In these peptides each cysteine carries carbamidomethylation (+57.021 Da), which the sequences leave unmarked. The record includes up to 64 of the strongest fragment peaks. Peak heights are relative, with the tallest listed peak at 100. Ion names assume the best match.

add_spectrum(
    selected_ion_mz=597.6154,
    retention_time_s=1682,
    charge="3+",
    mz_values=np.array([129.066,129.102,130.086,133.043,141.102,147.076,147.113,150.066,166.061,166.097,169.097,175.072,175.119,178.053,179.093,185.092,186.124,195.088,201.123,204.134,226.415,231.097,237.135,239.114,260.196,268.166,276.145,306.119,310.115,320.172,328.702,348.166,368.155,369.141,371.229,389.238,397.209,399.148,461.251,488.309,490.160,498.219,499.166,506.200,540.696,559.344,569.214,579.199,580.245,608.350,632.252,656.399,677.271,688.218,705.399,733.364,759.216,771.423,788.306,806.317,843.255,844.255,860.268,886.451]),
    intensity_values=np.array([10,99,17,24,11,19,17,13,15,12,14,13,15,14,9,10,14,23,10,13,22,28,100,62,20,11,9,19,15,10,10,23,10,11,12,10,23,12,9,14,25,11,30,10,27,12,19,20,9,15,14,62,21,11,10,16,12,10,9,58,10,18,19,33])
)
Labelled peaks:
147.11	y1 +K
260.20	y2 +L
389.24	y3 +E
488.31	y4 +V
559.34	y5 +A
656.40	y6 +P
328.70	y6²⁺
771.42	y7 +D
886.45	y8 +D
175.07	b2 +SS
677.27	b7
806.32	b8 +E
129.10	y1-H2O
130.09	y1-NH3
371.23	y3-H2O
788.31	b8-H2O
147.08	a2
268.17	internal PAV
397.21	internal PAVE
399.15	internal DDPA
Shortlist:
1) SSGKSDDEVDDPAVELK, 99%
PTMs: none
Elemental formula: C73H119N19O33
Calculated monoisotopic mass: 1789.8218 Da
Mass error: +1.5 ppm
Bond coverage: 11 of 16
From protein: Collagen alpha-3(VI) chain (COL6A3, P12111)
Position in protein: 1344-1360
Observed mass: 1789.824 Da
Cleavage: one end was not made by the enzyme
Order taken from the database: G3-D7

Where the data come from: Taxonomy: Homo sapiens. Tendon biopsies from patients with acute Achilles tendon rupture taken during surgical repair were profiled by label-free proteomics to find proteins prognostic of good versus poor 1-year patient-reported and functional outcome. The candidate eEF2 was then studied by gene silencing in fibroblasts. Sample details: material: Achilles tendon biopsy; clinical group: acute Achilles tendon rupture; method: C18 nanoLC, Q Exactive HF, data-dependent HCD. Protein cleavage by trypsin. Frag. method: HCD.